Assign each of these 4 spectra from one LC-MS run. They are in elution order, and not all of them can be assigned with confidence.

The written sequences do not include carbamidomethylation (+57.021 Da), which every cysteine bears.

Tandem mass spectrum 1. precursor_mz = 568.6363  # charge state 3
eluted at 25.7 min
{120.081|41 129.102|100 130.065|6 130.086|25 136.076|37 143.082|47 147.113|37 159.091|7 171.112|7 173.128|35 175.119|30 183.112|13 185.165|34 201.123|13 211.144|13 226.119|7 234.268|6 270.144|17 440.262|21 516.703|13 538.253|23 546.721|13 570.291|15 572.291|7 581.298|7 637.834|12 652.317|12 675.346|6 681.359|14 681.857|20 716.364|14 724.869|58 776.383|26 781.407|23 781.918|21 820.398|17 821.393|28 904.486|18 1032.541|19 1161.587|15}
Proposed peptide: [+43.0058]-VISSIEQKTERNEK (secure)
Modifications: carbamylation on the N-terminus | Formula: C70H122N22O27 | Share of listed intensity explained: 51% | Neutral mass: 1702.887 Da
Interpreted peaks:
{120.081|41(?) 129.102|100(y1-H2O) 130.065|6(?) 130.086|25(y1-NH3) 136.076|37(?) 143.082|47(b1) 147.113|37(y1) 159.091|7(?) 171.112|7(?) 173.128|35(?) 175.119|30(?) 183.112|13(?) 185.165|34(?) 201.123|13(?) 211.144|13(?) 226.119|7(?) 234.268|6(?) 270.144|17(?) 440.262|21(?) 516.703|13(?) 538.253|23(?) 546.721|13(?) 570.291|15(?) 572.291|7(y9-H2O 2+) 581.298|7(y9 2+) 637.834|12(y10 2+) 652.317|12(?) 675.346|6(y5) 681.359|14(y11 2+) 681.857|20(y11 2+ 13C) 716.364|14(y12-NH3 2+) 724.869|58(y12 2+) 776.383|26(y6) 781.407|23(y13 2+) 781.918|21(?) 820.398|17(?) 821.393|28(?) 904.486|18(y7) 1032.541|19(y8) 1161.587|15(y9)}

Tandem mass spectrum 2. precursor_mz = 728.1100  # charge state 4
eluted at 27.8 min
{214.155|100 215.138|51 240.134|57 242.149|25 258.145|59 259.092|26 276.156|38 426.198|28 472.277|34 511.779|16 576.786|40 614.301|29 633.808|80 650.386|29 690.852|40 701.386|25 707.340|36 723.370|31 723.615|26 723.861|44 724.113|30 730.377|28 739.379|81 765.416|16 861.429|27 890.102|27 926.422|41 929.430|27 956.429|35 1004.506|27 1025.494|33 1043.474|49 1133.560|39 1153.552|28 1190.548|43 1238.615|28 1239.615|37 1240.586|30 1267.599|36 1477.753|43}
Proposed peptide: QISDVERDVQ[+0.9840]NFPAATDEKDKFVEK (uncertain); or QISDVERDVQN[+0.9840]FPAATDEKDKFVEK (uncertain)
The peaks do not settle the modification site.
Neutral mass: 2908.411 Da
Interpreted peaks under the best match:
{214.155|100(a2) 215.138|51(?) 240.134|57(PAA internal) 242.149|25(b2) 258.145|59(y2-H2O) 259.092|26(?) 276.156|38(y2) 426.198|28(b4-H2O) 472.277|34(?) 511.779|16(y8 2+) 576.786|40(?) 614.301|29(?) 633.808|80(?) 650.386|29(y5) 690.852|40(y12 2+) 701.386|25(?) 707.340|36(?) 723.370|31(?) 723.615|26(?) 723.861|44(?) 724.113|30(?) 730.377|28(y13-H2O 2+) 739.379|81(y13 2+) 765.416|16(y6) 861.429|27(y15-NH3 2+) 890.102|27(y23 3+) 926.422|41(b8-NH3) 929.430|27(?) 956.429|35(?) 1004.506|27(?) 1025.494|33(b9-NH3) 1043.474|49(?) 1133.560|39(?) 1153.552|28(b10-H2O) 1190.548|43(?) 1238.615|28(y10) 1239.615|37(y10 13C) 1240.586|30(?) 1267.599|36(b11-H2O) 1477.753|43(y13)}

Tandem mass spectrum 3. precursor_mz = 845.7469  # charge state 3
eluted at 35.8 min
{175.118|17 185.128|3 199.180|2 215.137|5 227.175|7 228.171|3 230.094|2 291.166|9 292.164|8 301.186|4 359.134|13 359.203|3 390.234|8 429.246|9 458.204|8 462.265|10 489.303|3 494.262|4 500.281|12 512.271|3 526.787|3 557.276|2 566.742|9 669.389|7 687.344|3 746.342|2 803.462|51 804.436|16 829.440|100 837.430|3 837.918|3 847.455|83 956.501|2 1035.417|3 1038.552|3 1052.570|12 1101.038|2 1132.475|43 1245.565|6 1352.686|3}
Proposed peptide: [+43.0058]-YKSEALGVGDVKLPCEMDAQGPK (probable)
Modifications: carbamylation on the N-terminus | Formula: C108H175N29O37S2 | Share of listed intensity explained: 19% | Neutral mass: 2534.219 Da
Interpreted peaks:
{175.118|17(?) 185.128|3(?) 199.180|2(?) 215.137|5(?) 227.175|7(?) 228.171|3(?) 230.094|2(?) 291.166|9(?) 292.164|8(?) 301.186|4(y3) 359.134|13(?) 359.203|3(?) 390.234|8(?) 429.246|9(y4) 458.204|8(?) 462.265|10(?) 489.303|3(?) 494.262|4(?) 500.281|12(y5) 512.271|3(?) 526.787|3(?) 557.276|2(?) 566.742|9(y10 2+) 669.389|7(?) 687.344|3(y12 2+) 746.342|2(y7) 803.462|51(?) 804.436|16(?) 829.440|100(?) 837.430|3(?) 837.918|3(?) 847.455|83(?) 956.501|2(?) 1035.417|3(y9) 1038.552|3(?) 1052.570|12(?) 1101.038|2(y21 2+) 1132.475|43(y10) 1245.565|6(y11) 1352.686|3(?)}

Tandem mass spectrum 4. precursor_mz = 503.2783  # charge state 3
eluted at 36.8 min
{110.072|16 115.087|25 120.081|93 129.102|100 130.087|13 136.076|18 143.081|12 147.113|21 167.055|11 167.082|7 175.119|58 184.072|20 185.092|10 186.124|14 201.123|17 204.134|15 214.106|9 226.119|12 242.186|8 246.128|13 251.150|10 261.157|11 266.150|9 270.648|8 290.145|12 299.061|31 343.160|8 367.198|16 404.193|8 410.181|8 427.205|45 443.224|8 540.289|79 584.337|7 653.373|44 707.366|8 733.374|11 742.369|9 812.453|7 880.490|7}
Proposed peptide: [+43.0058]-DLKVENILLHDR (secure)
Modifications: carbamylation on the N-terminus | Formula: C65H110N20O21 | Share of listed intensity explained: 36% | Neutral mass: 1506.813 Da
Interpreted peaks:
{110.072|16(H immonium) 115.087|25(?) 120.081|93(?) 129.102|100(?) 130.087|13(?) 136.076|18(?) 143.081|12(?) 147.113|21(?) 167.055|11(?) 167.082|7(?) 175.119|58(y1) 184.072|20(?) 185.092|10(?) 186.124|14(?) 201.123|17(?) 204.134|15(?) 214.106|9(y3 2+) 226.119|12(?) 242.186|8(?) 246.128|13(?) 251.150|10(?) 261.157|11(?) 266.150|9(?) 270.648|8(y4 2+) 290.145|12(y2) 299.061|31(?) 343.160|8(VEN internal) 367.198|16(?) 404.193|8(?) 410.181|8(y3-NH3) 427.205|45(y3) 443.224|8(?) 540.289|79(y4) 584.337|7(?) 653.373|44(y5) 707.366|8(?) 733.374|11(?) 742.369|9(b6) 812.453|7(?) 880.490|7(y7)}

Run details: Sample source (organism): Homo sapiens. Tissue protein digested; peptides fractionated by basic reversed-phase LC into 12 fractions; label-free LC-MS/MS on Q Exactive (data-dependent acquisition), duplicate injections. The proteins underwent trypsin digestion. Peptides were fragmented with HCD.